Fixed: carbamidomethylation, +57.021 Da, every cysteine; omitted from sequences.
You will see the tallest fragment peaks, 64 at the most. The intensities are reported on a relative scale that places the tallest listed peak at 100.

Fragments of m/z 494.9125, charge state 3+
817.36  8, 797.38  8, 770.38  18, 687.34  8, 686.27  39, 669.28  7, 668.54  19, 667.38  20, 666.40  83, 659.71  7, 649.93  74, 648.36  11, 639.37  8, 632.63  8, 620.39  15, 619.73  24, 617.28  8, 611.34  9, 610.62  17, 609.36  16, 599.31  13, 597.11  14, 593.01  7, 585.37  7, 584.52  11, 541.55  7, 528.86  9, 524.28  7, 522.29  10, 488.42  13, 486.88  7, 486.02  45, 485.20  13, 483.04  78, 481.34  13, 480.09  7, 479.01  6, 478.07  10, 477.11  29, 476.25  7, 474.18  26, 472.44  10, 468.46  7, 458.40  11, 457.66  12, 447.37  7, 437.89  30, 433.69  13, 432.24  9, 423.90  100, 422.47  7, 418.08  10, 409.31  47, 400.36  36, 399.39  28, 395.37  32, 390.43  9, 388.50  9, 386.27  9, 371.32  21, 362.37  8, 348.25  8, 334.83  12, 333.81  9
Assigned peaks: y6 (666.40) | y3 or b7^2 (409.31) | b6 (686.27) | b7-H2O^2 (400.36) | b8^2 (437.89) | y7^2 (399.39) | y11^2 or b11^2 (619.73) | y6 13C (667.38) | y5 (609.36) | b5 (599.31) | y4 (522.29) | y6^2 (333.81) | b7 (817.36) | y7 (797.38) | b6 13C (687.34)
Peptide: DERPTSMGSLYVK, probability 0.99
PTMs: none
Molecular formula: C63H103N17O22S
Precursor error: -1.9 ppm
Matched intensity: 32%
Bonds covered: 5 of 12

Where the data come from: Organism: Magallana gigas. Experimental condition: material: gill mitochondria; extract: phosphoprotein-enriched mitochondrial proteins. Proteolytic enzyme: trypsin. Fragment tolerance: 0.5 m/z.